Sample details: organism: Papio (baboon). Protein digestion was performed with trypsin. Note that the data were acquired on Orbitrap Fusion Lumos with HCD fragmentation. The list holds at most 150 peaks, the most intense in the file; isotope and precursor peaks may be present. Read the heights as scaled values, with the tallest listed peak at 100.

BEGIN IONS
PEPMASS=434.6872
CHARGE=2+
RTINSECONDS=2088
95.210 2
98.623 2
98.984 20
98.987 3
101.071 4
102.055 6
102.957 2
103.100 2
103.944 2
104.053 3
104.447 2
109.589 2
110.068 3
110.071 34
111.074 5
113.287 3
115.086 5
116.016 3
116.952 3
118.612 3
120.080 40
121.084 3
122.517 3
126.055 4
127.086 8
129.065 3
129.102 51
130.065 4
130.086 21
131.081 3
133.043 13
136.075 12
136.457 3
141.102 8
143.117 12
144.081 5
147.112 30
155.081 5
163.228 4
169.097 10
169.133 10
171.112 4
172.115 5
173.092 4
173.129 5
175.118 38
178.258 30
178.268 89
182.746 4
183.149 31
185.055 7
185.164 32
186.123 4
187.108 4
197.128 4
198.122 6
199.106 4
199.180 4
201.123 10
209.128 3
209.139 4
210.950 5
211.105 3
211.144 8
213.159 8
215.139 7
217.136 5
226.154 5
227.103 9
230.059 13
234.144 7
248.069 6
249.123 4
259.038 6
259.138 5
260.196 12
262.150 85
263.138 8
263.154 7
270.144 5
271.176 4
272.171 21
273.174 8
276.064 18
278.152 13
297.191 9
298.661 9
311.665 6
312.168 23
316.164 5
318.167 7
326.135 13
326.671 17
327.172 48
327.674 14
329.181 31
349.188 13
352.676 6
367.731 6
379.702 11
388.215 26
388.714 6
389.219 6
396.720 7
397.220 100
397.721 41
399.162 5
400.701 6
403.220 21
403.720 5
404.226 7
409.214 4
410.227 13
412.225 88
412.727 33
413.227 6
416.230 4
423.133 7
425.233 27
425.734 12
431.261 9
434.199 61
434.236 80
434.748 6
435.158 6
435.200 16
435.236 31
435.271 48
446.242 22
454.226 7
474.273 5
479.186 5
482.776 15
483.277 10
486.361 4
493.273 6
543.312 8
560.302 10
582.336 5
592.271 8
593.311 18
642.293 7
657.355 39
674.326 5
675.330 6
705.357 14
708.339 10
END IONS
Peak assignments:
mz,ion
147.112,y1
278.152,y2
349.188,y3
446.242,y4
593.311,y5
708.339,y6
276.064,b2
423.133,b3
129.102,y1-H2O
130.086,y1-NH3
133.043,a1
248.069,a2
104.053,M immonium
120.080,F immonium
121.084,F immonium iso1
Candidate sequences:
- C[+57.0215]DFPAMK [0.90]
Elemental formula: C37H57N9O11S2
Calculated monoisotopic mass: 867.3619 Da
Error: -2.4 ppm
Bond coverage: 6 of 6
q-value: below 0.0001
From protein: Lactoylglutathione lyase (GLO1, A0A096NHX0)
Residues: 61-67
Observed mass: 867.360 Da